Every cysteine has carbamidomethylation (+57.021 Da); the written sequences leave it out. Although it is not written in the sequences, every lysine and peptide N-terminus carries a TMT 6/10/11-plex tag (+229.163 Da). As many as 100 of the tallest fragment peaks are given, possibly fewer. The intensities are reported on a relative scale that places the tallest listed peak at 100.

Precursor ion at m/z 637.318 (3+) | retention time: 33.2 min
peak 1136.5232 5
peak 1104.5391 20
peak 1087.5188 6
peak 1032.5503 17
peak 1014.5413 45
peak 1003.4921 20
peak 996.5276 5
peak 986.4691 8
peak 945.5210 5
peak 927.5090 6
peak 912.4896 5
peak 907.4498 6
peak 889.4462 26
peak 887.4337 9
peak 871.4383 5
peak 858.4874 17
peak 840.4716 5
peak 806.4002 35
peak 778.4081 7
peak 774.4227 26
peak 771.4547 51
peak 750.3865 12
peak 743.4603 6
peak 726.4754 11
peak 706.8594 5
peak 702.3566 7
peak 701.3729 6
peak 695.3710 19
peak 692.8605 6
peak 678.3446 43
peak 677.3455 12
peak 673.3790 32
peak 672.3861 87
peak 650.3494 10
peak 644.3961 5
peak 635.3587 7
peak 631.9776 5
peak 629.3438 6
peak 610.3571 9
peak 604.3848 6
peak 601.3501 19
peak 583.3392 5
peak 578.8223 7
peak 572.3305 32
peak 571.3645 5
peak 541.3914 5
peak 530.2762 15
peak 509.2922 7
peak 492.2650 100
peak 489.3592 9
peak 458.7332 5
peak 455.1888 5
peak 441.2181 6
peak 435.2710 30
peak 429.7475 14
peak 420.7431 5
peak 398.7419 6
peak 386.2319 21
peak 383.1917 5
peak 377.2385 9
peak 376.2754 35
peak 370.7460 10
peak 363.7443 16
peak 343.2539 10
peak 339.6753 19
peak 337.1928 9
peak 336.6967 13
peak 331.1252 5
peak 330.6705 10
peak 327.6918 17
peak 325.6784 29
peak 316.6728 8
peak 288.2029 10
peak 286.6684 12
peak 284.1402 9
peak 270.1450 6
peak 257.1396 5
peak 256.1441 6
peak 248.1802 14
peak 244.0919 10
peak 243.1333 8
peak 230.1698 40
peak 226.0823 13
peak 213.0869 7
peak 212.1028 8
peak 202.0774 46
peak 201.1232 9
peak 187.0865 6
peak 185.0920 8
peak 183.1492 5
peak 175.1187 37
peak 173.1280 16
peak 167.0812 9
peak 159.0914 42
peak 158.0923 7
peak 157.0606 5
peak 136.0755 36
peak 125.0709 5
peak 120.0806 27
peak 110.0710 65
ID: FDWQTNDTTHFIR
ID confidence: confident
Calculated mass: 1908.9322 Da
Share of listed intensity explained: 43%
Neutral mass: 1908.932 Da
Order not fixed by the main ion series: none
Annotation: Imm-H 110.0710, Imm-F 120.0806, y1-17 158.0923, Imm-W 159.0914, y1 175.1187, cleaved tag 230.1698, y4^2 286.6684, y2 288.2029, int(TND) 331.1252, y5^2 337.1928, b1 377.2385, y3 435.2710, int(DTTH) 455.1888, b2 492.2650, y4 572.3305, a3 650.3494, y5 673.3790, b3 678.3446, y6 774.4227, a4 778.4081, b4 806.4002, y7-18 871.4383, y7 889.4462, b5 907.4498, y8-17 986.4691, y8 1003.4921, y9-17 1087.5188, y9 1104.5391, b7 1136.5232

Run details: This sample is of Chryseobacterium sp. P567 origin. Digestion of the proteins employed trypsin. The peptide ions were fragmented by HCD; the mass spectrometer was Orbitrap Exploris 480.